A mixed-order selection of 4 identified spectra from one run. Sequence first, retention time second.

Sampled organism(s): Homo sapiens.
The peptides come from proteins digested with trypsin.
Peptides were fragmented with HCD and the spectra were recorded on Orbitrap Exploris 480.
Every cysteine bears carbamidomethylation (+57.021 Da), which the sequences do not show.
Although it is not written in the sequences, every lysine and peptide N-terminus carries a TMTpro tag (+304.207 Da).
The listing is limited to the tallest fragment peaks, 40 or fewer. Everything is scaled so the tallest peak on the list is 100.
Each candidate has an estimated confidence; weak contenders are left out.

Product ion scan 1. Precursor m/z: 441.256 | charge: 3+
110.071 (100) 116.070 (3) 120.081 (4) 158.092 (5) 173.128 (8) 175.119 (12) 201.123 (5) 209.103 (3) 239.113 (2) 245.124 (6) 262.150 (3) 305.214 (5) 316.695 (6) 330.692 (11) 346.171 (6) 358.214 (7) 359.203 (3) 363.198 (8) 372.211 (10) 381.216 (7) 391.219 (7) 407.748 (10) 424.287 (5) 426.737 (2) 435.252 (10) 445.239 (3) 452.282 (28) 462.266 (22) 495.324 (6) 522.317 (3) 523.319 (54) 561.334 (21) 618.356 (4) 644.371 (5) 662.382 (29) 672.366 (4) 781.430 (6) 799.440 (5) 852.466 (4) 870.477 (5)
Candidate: FAHTVVTSR
P(correct): 99%
Matched peaks: 110.07 is immonium H, 120.08 is immonium F, 158.09 is y_1-NH3, 173.13 is int(TV-CO), 175.12 is y_1, 201.12 is int(TV), 209.10 is int(AH), 239.11 is int(HT), 245.12 is y_2-NH3, 262.15 is y_2, 305.21 is whole tag, 330.69 is b_3(2+), 346.17 is y_3-NH3, 363.20 is y_3, 372.21 is b_4-H2O(2+), 381.22 is b_4(2+), 391.22 is y_7-H2O(2+), 424.29 is a_1, 426.74 is y_8-H2O(2+), 435.25 is precursor-H2O(3+), 445.24 is y_4-NH3, 452.28 is b_1, 462.27 is y_4, 495.32 is a_2, 523.32 is b_2, 561.33 is y_5, 644.37 is y_6-H2O, 662.38 is y_6, 781.43 is y_7-H2O, 799.44 is y_7, 852.47 is y_8-H2O, 870.48 is y_8
Elution time: 37.3 minutes

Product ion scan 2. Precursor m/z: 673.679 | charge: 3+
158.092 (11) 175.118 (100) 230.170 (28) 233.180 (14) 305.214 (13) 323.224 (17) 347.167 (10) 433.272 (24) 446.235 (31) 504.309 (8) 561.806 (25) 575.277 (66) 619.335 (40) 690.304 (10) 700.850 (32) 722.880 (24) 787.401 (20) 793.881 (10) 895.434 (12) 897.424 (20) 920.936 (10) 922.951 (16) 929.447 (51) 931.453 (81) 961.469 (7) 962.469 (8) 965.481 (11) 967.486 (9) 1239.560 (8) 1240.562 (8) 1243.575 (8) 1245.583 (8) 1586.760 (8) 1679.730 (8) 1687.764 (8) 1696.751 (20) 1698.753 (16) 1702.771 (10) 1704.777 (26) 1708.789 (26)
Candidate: QADYDKDEVGDR
P(correct): 99%
Matched peaks: 158.09 is y_1-NH3, 175.12 is y_1, 305.21 is whole tag, 347.17 is y_3, 433.27 is b_1, 446.24 is y_4, 504.31 is b_2, 561.81 is y_7(2+), 575.28 is y_5, 619.34 is b_3, 690.30 is y_6, 700.85 is y_9(2+), 722.88 is b_7(2+), 787.40 is b_8(2+), 793.88 is y_11(2+), 897.42 is b_5, 922.95 is b_11(2+), 1586.76 is y_11
Elution time: 38.5 minutes

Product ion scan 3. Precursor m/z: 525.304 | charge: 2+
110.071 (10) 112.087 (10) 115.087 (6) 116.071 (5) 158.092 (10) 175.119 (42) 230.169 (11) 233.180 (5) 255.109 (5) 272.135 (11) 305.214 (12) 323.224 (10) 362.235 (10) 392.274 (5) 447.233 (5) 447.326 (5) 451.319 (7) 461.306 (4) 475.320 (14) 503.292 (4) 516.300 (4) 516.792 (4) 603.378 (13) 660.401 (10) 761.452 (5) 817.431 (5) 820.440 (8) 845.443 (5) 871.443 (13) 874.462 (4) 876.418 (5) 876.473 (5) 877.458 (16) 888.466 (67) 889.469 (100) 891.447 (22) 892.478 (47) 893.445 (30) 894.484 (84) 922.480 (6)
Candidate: GLQGTNR
P(correct): 99%
Matched peaks: 112.09 is immonium R-NH3, 158.09 is y_1-NH3, 175.12 is y_1, 272.14 is y_2-NH3, 305.21 is whole tag, 362.24 is b_1, 447.23 is y_4, 447.33 is a_2, 475.32 is b_2, 516.30 is precursor-H2O(2+), 516.79 is precursor-NH3(2+), 603.38 is b_3, 660.40 is b_4, 761.45 is b_5
Elution time: 24.5 minutes

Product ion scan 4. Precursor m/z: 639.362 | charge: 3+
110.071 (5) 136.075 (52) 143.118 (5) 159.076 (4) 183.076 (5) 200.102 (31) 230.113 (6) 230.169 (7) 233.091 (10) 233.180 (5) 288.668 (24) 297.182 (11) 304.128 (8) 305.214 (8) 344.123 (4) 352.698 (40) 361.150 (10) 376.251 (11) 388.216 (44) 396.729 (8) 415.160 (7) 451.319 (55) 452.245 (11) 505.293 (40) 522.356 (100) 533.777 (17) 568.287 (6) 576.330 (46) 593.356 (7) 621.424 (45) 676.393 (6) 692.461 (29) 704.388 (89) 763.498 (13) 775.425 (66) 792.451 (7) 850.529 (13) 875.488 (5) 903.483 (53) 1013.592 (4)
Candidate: AEAQAQYSAAVAK
P(correct): 99%
Matched peaks: 136.08 is immonium Y, 159.08 is int(SA), 200.10 is int(AQ), 230.11 is int(SAA), 305.21 is whole tag, 376.25 is b_1, 451.32 is y_1, 505.29 is b_2, 522.36 is y_2, 576.33 is b_3, 621.42 is y_3, 676.39 is a_4, 692.46 is y_4, 704.39 is b_4, 763.50 is y_5, 775.43 is b_5, 850.53 is y_6, 875.49 is a_6, 903.48 is b_6, 1013.59 is y_7
Elution time: 55.9 minutes